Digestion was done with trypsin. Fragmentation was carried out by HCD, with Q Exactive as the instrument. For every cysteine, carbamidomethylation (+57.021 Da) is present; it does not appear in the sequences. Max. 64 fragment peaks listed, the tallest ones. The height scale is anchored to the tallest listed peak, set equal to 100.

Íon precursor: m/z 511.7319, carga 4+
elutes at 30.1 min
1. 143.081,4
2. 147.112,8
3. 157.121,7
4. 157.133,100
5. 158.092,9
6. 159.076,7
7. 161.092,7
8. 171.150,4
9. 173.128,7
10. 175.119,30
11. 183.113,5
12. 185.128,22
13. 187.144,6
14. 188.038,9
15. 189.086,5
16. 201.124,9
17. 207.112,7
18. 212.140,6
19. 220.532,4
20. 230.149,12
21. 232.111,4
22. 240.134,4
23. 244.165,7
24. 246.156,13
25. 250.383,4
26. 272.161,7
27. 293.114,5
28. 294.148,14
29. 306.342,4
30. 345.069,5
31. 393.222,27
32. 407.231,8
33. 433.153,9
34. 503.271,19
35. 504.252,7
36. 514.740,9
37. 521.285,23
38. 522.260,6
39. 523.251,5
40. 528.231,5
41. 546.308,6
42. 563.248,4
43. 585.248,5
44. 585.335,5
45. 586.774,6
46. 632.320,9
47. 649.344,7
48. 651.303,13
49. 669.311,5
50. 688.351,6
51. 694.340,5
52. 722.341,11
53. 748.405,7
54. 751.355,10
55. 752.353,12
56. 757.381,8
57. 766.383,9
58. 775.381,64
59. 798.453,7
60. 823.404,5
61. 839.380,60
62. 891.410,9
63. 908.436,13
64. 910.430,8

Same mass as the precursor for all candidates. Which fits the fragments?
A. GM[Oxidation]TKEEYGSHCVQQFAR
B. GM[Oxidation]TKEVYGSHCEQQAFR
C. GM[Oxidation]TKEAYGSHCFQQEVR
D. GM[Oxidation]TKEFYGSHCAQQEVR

Answer A: GM[Oxidation]TKEEYGSHCVQQFAR. Matched b and y ions by option: 9 for A, 5 for B, 2 for C and 2 for D.

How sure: 0.99
Interpreted peaks: 158.092 -> y1-17; 175.119 -> y1; 246.156 -> y2; 393.222 -> y3; 503.271 -> y4-18; 504.252 -> y4-17; 514.740 -> y8-17^2; 521.285 -> y4; 523.251 -> y8^2; 563.248 -> b5; 586.774 -> y10-17^2; 632.320 -> y5-17; 649.344 -> y5; 748.405 -> y6; 891.410 -> y7-17; 908.436 -> y7